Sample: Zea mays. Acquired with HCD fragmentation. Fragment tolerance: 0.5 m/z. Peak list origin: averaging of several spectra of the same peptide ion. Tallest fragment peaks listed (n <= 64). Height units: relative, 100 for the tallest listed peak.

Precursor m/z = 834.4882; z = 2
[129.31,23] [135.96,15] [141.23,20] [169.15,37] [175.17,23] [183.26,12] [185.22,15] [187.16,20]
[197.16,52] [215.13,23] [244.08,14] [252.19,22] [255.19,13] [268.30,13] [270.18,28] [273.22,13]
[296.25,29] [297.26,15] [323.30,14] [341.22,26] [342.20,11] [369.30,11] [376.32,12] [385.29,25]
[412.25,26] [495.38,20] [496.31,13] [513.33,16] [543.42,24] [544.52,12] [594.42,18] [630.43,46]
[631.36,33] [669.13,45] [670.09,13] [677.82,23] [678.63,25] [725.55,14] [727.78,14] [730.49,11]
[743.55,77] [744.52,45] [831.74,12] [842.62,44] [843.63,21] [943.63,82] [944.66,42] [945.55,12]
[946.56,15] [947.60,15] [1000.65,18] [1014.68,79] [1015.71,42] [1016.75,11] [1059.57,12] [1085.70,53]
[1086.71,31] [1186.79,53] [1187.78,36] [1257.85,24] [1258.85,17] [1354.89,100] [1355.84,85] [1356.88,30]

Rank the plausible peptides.
LTVPATAATVLSSAIPR, secure, 99%

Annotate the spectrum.
y1+	175.17
y3+	385.29
y5+	543.42
y6+	630.43
y7+	743.55
y8+	842.62
y9+	943.63
y10+	1014.68
y11+	1085.70
y12+	1186.79
y13+	1257.85
y14+	1354.89
y15++	727.78
b2+	215.13
b8+	725.55
y2-NH3+	255.19
b2-H2O+	197.16
b3-H2O+	296.25
a2+	187.16
y7+ isotope	744.52
y8+ isotope	843.63
y9+ isotope	944.66
y10+ isotope	1015.71
y11+ isotope	1086.71
y12+ isotope	1187.78
y13+ isotope	1258.85
y14+ isotope	1355.84

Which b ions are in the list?
b2 and b8.

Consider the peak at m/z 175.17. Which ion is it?
For m/z 175.17, the assignment is y1+: the last residue (R), charge 1+.

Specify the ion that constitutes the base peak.
That's y14+ at m/z 1354.89, in other words the last 14 residues (PATAATVLSSAIPR), charge 1+.

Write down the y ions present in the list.
y1, y3, y5, y6, y7, y8, y9, y10, y11, y12, y13, y14 and y15.